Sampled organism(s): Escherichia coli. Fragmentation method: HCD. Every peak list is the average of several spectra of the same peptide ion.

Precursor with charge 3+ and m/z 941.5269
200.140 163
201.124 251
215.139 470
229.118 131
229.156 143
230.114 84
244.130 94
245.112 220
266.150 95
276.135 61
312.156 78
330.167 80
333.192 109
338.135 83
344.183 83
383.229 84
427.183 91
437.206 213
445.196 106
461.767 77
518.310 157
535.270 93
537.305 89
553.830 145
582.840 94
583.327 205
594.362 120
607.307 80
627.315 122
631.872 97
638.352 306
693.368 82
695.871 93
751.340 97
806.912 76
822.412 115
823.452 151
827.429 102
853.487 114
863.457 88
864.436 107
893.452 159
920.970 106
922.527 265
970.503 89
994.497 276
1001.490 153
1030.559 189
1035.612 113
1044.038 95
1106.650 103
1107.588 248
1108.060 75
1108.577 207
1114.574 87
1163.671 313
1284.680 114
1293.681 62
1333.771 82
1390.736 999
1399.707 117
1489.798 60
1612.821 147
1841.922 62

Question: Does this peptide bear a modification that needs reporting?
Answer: No, none.

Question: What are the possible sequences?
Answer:
#1 PLLEELQVLAGVAVPSVITAENGTVFR 99%

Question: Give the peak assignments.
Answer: internal VPSV = 383.229, y6 = 693.368, y13++ = 695.871, y7 = 822.412, b7 = 823.452, y8 = 893.452, b8 = 922.527, y9 = 994.497, b9 = 1035.612, b10 = 1106.650, y10 = 1107.588, y10 isotope = 1108.577, b11 = 1163.671, y12 = 1293.681, b13 = 1333.771, y13 = 1390.736, y14 = 1489.798

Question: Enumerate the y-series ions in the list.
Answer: y6, y7, y8, y9, y10, y12, y13 and y14.

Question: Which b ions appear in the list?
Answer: b7, b8, b9, b10, b11 and b13.